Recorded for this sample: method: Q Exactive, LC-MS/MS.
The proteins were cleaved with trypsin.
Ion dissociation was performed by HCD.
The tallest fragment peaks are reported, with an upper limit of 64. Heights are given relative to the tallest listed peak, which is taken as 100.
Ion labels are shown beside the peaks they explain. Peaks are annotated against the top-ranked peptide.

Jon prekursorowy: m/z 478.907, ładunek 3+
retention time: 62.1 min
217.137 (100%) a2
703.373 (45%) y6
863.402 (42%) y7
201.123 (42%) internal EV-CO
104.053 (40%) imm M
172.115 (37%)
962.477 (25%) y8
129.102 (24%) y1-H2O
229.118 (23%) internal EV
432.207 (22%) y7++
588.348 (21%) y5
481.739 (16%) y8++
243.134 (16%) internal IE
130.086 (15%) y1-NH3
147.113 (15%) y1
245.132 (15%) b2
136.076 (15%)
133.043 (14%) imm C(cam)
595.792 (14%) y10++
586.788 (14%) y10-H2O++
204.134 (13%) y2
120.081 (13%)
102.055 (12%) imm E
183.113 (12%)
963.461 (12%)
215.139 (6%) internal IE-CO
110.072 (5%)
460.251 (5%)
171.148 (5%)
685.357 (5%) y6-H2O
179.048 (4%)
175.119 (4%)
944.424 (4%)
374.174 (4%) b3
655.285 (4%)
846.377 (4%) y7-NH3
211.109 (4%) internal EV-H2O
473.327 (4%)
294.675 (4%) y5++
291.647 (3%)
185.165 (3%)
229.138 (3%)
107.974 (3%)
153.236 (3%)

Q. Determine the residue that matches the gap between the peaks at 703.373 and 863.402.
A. With a residue mass of 160.031, cysteine (C) with carbamidomethylation matches the gap of 160.029.

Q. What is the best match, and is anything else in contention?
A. MIEVVC(cam)N(deam)DRLGK - 99%

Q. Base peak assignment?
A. For m/z 217.137, the assignment is a2: the first 2 residues (MI), charge 1+, minus CO.

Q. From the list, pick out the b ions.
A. b2 and b3.

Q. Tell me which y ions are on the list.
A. y1, y2, y5, y6, y7, y8 and y10.

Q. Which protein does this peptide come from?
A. Ubiquitin-like protein 5 (UBL5, Q9BZL1), residues 1 to 12.